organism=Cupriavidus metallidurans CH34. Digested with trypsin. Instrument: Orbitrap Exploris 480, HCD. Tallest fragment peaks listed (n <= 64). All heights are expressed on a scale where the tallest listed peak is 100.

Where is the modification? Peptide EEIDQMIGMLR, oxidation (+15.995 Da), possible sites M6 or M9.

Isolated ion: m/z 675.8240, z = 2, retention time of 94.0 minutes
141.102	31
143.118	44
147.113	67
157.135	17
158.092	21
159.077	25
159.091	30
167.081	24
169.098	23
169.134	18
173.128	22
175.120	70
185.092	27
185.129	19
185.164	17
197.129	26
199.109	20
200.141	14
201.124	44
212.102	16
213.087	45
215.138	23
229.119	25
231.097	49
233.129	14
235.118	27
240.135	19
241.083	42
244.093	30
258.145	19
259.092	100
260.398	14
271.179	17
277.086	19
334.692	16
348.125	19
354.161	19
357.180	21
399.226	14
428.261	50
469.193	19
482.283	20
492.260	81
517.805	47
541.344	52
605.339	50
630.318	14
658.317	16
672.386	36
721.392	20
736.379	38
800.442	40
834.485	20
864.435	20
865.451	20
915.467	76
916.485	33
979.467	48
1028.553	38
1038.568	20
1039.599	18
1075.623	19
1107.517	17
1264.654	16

M9 accounts for y4 at 492.260 and y5 at 605.339, which M6 cannot do. The site of modification is M9; the peptide is EEIDQMIGM[+15.9949]LR.

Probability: 99%
Assigned peaks: 175.120 -> y1, 492.260 -> y4, 605.339 -> y5, 736.379 -> y6, 864.435 -> y7, 979.467 -> y8, 259.092 -> b2, 158.092 -> y1-NH3, 271.179 -> y2-NH3, 428.261 -> y4-CH4SO, 541.344 -> y5-CH4SO, 672.386 -> y6-CH4SO, 800.442 -> y7-CH4SO, 915.467 -> y8-CH4SO, 1028.553 -> y9-CH4SO, 241.083 -> b2-H2O, 354.161 -> b3-H2O, 469.193 -> b4-H2O, 231.097 -> a2